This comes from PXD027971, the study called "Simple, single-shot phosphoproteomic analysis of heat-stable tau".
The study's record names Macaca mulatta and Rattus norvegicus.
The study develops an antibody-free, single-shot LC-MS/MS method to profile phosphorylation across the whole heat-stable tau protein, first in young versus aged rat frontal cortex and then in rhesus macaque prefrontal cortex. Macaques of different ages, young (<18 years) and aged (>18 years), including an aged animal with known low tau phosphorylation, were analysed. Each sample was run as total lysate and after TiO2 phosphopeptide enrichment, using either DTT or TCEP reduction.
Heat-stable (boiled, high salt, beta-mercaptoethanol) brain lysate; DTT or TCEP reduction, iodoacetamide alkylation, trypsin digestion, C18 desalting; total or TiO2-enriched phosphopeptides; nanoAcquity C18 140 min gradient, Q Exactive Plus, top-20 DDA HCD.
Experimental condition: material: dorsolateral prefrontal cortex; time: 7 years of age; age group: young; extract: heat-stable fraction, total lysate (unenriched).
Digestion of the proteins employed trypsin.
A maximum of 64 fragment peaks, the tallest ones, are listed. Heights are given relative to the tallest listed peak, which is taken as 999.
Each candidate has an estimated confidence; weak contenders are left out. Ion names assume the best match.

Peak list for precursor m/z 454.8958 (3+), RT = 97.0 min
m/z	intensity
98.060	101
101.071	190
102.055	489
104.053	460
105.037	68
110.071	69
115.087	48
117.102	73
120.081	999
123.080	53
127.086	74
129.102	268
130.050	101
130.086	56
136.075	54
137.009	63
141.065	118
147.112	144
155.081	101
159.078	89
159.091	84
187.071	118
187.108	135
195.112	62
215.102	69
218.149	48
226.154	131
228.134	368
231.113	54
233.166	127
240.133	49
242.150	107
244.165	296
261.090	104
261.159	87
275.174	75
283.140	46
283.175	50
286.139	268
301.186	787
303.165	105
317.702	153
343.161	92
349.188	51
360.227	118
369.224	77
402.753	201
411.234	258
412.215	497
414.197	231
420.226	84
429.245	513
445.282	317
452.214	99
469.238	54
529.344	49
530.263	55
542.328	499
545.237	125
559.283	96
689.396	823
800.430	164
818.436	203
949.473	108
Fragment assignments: 147.112: y1, 244.165: y2, 301.186: y3, 429.245: y4, 542.328: y5, 689.396: y6, 818.436: y7, 949.473: y8, 187.071: b2, 286.139: b3, 414.197: b4, 545.237: b5, 129.102: y1-18, 130.086: y1-17, 226.154: y2-18, 283.175: y3-18, 411.234: y4-18, 412.215: y4-17, 800.430: y7-18, 530.263: y9-18^2, 159.078: a2, 127.086: int GP-28, 155.081: int GP, 187.108: int DV-28, 215.102: int DV, 228.134: int VQ, 233.166: int FI-28, 242.150: int IQ, 261.090: int ME, 261.159: int FI, 283.140: int QGP, 343.161: int DVQ, 101.071: Imm-Q, 102.055: Imm-E, 104.053: Imm-M, 120.081: Imm-F
Ranking:
* ADVQMEFIQGPK, probability 99%
Mods: none
Formula: C60H95N15O19S
Neutral mass: 1361.666 Da
Order taken from the database: A1-D2